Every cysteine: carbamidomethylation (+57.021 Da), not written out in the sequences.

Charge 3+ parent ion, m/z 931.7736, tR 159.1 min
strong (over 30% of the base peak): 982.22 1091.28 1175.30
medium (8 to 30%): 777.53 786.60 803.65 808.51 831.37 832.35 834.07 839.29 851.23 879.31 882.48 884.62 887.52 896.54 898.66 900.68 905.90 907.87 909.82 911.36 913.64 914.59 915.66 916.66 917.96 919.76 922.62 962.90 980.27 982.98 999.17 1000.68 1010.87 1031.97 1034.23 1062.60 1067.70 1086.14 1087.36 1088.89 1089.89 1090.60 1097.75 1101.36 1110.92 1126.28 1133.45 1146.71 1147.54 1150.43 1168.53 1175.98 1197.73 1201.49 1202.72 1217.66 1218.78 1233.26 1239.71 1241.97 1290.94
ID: (ac)-SDAEGDDVPVVSGGSMDVFTAVQEVLK
Conf.: 90%
Modified residues: acetylation on the N-terminus
Elemental formula: C119H189N29O46S
Calculated monoisotopic mass: 2792.3062 Da
Precursor mass error: -2.6 ppm
Matched intensity: 24%
Protein: 40S ribosomal protein S12 (CGI_10028202, K1R8C6)
Organism: Magallana gigas
Order not fixed by the main ion series: S1-A3, D6-V8, P9-F19, A21-K27
Labelled peaks: 786.60 y7, 831.37 b8, 832.35 b8 13C, 887.52 y8, 982.22 y19++, 1146.71 y22++, 1175.30 y23++, 1239.71 y24++

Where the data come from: Sample source (organism): Magallana gigas. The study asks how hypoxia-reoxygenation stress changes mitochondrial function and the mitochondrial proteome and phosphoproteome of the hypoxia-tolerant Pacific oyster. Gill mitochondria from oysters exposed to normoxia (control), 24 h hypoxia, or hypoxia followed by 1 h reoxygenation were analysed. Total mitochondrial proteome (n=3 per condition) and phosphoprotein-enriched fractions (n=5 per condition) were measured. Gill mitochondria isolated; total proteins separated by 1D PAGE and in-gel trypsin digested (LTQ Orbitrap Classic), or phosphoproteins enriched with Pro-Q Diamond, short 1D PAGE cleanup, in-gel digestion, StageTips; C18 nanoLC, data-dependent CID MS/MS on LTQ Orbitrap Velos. Recorded for this sample: material: gill mitochondria; extract: phosphoprotein-enriched mitochondrial proteins. The protease here was trypsin. Fragmentation | CID. Fragment masses are of low resolution, good to about 0.5 m/z.